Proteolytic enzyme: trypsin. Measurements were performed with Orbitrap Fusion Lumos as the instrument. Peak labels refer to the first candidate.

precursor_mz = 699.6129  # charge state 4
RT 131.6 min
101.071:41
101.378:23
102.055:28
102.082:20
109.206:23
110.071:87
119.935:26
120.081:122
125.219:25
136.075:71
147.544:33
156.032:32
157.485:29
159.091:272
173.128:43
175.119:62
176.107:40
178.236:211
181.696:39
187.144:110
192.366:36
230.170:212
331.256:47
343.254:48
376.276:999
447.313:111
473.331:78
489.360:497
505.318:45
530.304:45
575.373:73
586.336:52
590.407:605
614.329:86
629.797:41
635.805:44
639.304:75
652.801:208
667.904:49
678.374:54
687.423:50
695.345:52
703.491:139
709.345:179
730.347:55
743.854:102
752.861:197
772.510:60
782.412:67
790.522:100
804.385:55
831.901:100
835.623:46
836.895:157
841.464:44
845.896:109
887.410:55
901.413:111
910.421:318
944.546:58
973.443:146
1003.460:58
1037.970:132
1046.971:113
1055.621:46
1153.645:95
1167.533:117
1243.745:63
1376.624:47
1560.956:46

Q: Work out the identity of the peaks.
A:
y(1) 376.276
y(2) 489.360
y(3) 590.407
y(4) 703.491
y(5) 790.522
b(8) 1167.533
b(9)^2+ 652.801
b(10)^2+ 709.345
b(11)^2+ 752.861
b(12)^2+ 845.896
b(13)^2+ 910.421
b(14)^2+ 1003.460
b(15)^2+ 1046.971
y(5)-H2O 772.510
b(11)-H2O^2+ 743.854
b(12)-H2O^2+ 836.895
b(13)-H2O^2+ 901.413
b(15)-H2O^2+ 1037.970
imm E 102.055
imm H 110.071
imm F 120.081
imm W 159.091
tag ion 230.170

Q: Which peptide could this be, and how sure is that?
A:
  FTDDDK(tmt)TDHLSWEWSLTIK(tmt) (0.99)

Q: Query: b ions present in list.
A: b8, b9, b10, b11, b12, b13, b14 and b15.